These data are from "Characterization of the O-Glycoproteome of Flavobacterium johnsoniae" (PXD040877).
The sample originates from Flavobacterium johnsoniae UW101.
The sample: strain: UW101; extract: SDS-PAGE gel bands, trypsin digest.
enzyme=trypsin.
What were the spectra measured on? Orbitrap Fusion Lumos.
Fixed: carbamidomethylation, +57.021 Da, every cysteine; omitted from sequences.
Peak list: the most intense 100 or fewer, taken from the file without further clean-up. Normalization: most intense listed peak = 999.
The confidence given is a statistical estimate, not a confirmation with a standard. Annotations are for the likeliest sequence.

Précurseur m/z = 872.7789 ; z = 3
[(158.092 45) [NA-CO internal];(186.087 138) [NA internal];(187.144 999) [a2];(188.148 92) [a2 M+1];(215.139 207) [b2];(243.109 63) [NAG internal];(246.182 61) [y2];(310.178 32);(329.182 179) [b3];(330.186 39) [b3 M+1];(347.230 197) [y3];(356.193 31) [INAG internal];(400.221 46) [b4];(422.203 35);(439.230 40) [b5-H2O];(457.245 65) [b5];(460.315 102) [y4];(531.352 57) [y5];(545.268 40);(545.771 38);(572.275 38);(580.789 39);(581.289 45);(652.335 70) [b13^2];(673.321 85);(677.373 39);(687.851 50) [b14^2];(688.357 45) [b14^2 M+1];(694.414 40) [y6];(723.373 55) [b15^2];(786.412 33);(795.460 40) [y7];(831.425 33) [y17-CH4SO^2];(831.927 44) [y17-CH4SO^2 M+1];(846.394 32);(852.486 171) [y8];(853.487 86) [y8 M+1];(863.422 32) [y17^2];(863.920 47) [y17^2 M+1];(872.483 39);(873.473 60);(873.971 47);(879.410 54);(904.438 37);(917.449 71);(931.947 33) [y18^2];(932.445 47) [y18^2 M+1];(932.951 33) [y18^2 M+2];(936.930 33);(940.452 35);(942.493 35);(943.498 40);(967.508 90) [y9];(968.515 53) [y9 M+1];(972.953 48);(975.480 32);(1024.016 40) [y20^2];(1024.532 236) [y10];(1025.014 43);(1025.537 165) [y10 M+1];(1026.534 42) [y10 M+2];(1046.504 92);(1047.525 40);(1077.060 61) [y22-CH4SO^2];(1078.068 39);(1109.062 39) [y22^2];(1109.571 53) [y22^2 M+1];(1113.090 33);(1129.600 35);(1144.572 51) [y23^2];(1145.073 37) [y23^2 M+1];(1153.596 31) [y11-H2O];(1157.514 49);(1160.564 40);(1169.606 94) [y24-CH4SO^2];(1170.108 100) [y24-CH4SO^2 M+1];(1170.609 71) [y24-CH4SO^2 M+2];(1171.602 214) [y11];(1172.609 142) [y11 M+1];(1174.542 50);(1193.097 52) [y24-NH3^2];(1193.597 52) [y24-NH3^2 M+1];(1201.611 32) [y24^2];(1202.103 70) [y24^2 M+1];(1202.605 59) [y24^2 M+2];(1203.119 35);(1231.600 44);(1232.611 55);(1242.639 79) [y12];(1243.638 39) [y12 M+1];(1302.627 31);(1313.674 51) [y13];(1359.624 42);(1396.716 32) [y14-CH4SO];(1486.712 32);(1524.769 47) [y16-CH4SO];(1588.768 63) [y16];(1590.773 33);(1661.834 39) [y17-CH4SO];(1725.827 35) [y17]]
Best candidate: TINAGLLAHHGAM(+15.99)AAFGN(+0.98)GTYAITVK
Probability: 98%
Competing matches: n/a
Mods: oxidation on M13 and deamidation on N18 | Formula: C116H182N32O35S | Precursor error: -0.7 ppm | Bond coverage: 20 of 25 | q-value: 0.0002 | From protein: Hypothetical lipoprotein (Fjoh_3290, A5FER3) | Stretches of unproven order: T1-I2, L7-A8, G11-M13, V25-K26